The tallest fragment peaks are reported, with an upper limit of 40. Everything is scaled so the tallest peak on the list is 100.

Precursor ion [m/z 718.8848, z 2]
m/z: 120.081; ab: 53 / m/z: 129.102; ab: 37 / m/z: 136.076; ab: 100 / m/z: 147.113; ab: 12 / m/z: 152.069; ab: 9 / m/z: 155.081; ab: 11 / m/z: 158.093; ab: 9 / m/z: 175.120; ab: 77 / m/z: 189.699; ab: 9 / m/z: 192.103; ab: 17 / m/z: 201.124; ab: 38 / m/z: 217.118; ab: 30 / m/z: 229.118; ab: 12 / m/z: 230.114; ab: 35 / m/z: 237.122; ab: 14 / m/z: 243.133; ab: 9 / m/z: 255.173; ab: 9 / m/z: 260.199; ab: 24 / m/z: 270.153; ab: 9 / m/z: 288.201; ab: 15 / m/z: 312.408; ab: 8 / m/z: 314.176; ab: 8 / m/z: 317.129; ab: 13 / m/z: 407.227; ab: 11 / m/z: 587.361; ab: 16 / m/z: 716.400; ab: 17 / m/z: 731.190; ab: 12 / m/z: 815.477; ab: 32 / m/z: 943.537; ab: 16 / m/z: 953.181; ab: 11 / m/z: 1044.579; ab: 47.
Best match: YTQTQVEWLLR (0.99)
Mods: none; Elemental formula: C66H101N17O19; Theoretical neutral mass: 1435.7460 Da; Error: +6.3 ppm; Explained intensity: 59%; Bonds covered: 7 of 10; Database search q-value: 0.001; Stretches of unproven order: Y1-Q3, W8-L9
Labelled peaks: imm Y (136.076) | y(1)-NH3 (158.093) | y(1) (175.120) | internal-VE-CO (201.124) | internal-VE (229.118) | internal-TQ (230.114) | a(2) (237.122) | y(2) (288.201) | y(4) (587.361) | y(5) (716.400) | y(6) (815.477) | y(7) (943.537) | y(8) (1044.579)

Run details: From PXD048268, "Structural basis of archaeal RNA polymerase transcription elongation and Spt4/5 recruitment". The sample derives from Pyrococcus furiosus. The sample: material: His-tag affinity eluate from cell lysate; genotype: His-tagged rpoD (RNA polymerase subunit D); treatment: pulldown bait: His-tagged RNA polymerase; time: 12 hours growth; medium: half-strength SME with yeast extract, peptone, pyruvate; setting: 95 °C, anaerobic. Digestion protease: trypsin. Mass spectrometer used: Q Exactive HF.